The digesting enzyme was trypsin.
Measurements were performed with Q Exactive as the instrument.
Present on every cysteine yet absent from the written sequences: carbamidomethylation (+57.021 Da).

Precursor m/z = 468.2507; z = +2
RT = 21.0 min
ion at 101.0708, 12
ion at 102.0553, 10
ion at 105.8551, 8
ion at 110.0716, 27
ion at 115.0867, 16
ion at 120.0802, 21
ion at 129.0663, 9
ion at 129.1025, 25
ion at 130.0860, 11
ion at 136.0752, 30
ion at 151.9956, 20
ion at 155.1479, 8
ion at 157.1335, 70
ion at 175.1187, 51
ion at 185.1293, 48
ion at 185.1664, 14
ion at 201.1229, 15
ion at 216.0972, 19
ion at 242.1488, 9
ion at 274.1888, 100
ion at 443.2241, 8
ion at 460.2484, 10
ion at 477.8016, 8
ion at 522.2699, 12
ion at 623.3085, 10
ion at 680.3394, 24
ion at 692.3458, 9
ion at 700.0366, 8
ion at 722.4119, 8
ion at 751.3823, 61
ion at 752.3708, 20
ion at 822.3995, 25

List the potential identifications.
LAAGYADVR
Conf.: near certain

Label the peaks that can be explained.
274.1888 (y2) | 157.1335 (a2) | 751.3823 (y7) | 175.1187 (y1) | 185.1293 (b2) | 136.0752 (immonium Y) | 822.3995 (y8) | 680.3394 (y6) | 101.0708 (int AG-CO) | 623.3085 (y5) | 460.2484 (y4) | 129.0663 (int AG) | 443.2241 (y4-NH3)

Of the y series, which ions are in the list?
y1, y2, y4, y5, y6, y7 and y8.